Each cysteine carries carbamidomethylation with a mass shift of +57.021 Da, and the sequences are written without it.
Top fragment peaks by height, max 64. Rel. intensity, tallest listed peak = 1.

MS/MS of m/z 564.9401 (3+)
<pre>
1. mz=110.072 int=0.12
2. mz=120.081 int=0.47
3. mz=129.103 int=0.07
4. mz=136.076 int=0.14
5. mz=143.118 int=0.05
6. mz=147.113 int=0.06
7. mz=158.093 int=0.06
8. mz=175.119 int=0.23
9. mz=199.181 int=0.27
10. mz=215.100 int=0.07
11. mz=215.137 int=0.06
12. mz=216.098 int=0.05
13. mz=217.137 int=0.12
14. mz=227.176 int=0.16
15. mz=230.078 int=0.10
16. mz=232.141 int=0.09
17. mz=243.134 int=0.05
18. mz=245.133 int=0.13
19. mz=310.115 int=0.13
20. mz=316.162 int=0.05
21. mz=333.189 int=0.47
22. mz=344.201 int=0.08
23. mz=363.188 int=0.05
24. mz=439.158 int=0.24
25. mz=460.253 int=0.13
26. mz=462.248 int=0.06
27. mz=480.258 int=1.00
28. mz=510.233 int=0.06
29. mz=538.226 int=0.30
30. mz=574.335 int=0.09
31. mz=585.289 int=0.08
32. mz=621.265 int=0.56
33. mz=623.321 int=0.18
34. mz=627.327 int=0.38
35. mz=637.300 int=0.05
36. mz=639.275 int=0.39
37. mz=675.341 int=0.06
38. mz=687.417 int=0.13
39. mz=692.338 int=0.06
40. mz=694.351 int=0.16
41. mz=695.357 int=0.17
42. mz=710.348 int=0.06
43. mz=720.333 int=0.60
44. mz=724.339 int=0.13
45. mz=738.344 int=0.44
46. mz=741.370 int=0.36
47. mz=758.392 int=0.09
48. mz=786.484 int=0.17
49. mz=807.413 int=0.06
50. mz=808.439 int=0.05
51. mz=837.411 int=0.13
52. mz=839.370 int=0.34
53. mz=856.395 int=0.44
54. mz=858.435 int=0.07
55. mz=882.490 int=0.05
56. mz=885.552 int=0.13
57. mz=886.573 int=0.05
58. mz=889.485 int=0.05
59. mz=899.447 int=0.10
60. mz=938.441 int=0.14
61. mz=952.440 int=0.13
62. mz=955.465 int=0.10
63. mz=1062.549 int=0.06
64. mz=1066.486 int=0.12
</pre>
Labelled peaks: {"175.119": "y1", "232.141": "y2", "333.189": "y3", "480.258": "y4", "627.327": "y5", "741.370": "y6", "856.395": "y7", "955.465": "y8", "310.115": "b3", "439.158": "b4", "538.226": "b5", "639.275": "b6", "738.344": "b7", "837.411": "b8", "952.440": "b9", "1066.486": "b10", "158.093": "y1-NH3", "316.162": "y3-NH3", "462.248": "y4-H2O", "724.339": "y6-NH3", "839.370": "y7-NH3", "938.441": "y8-NH3", "621.265": "b6-H2O", "720.333": "b7-H2O", "510.233": "a5", "710.348": "a7", "230.078": "internal DN", "110.072": "imm(H)", "120.081": "imm(F)"}
Suggested sequence: DGHEVTVVDNFFTGR
Confidence: 99%
Modified residues: none
Formula: C74H109N21O25
Theoretical neutral mass: 1691.7903 Da
Explained intensity: 70%
Cleavages seen: 12 of 14
Species: Homo sapiens
Observed mass: 1691.798 Da

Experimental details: The sample under study is from Homo sapiens. Fragmentation method: HCD.